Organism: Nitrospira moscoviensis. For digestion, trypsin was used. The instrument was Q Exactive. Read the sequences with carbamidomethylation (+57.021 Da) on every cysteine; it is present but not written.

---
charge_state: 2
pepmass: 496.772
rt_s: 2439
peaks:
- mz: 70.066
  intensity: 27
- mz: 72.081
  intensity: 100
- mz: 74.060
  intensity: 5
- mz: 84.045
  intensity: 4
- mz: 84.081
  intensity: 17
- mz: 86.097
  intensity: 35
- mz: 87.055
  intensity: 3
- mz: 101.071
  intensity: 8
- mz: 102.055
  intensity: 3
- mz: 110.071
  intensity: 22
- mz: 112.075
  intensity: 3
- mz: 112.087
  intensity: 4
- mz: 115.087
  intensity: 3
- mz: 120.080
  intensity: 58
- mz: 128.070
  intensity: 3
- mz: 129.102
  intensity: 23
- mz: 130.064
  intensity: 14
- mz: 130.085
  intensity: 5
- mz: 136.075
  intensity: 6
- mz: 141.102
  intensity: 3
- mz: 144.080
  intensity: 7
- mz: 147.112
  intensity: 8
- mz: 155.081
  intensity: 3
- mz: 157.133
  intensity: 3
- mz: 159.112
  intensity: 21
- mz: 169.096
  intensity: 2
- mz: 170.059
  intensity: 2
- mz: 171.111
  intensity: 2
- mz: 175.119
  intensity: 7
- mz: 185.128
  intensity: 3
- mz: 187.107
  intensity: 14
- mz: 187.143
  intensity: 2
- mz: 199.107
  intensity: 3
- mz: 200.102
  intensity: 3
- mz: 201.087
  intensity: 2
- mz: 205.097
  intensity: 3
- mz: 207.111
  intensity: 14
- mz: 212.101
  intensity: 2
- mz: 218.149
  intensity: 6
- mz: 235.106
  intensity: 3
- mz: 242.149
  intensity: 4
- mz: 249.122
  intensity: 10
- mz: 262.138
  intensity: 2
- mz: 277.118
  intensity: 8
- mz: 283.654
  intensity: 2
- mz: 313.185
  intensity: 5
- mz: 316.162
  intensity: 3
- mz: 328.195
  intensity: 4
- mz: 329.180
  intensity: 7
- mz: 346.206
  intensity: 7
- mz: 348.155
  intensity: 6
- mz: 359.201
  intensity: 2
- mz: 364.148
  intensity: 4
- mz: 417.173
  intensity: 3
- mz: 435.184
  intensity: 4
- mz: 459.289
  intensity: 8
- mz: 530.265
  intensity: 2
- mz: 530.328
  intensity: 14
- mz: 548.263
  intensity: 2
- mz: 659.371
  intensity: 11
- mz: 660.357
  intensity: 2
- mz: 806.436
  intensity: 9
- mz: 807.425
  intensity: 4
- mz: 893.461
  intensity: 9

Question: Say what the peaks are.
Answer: 72.08 (V immonium), 120.08 (F immonium), 86.10 (L/I immonium), 129.10 (y1-18), 159.11 (a2), 84.08 (K-17 immonium), 530.33 (y5), 207.11 (int SF-28), 187.11 (b2), 659.37 (y6), 249.12 (int FE-28), 893.46 (y8), 806.44 (y7), 147.11 (y1), 101.07 (Q immonium), 459.29 (y4), 277.12 (int FE), 329.18 (y3-17), 346.21 (y3), 348.16 (int FEA), 218.15 (y2), 130.09 (y1-17), 313.19 (int ALQ), 84.05 (E-18 immonium), 328.20 (y3-18), 435.18 (int SFEA), 242.15 (int LQ), 364.15 (int SFE), 157.13 (int AL-28), 185.13 (int AL), 102.06 (E immonium), 200.10 (int QA), 316.16 (b3-18), 235.11 (int SF), 201.09 (int EA), 169.10 (b2-18)

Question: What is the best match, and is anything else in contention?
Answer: VSFEALQAK
How sure: almost certain

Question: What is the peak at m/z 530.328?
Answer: Ion y5 is the peak at m/z 530.328: the last 5 residues (ALQAK), charge 1+.

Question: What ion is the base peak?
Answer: The signal at m/z 72.081 corresponds to V immonium, namely the immonium ion of valine.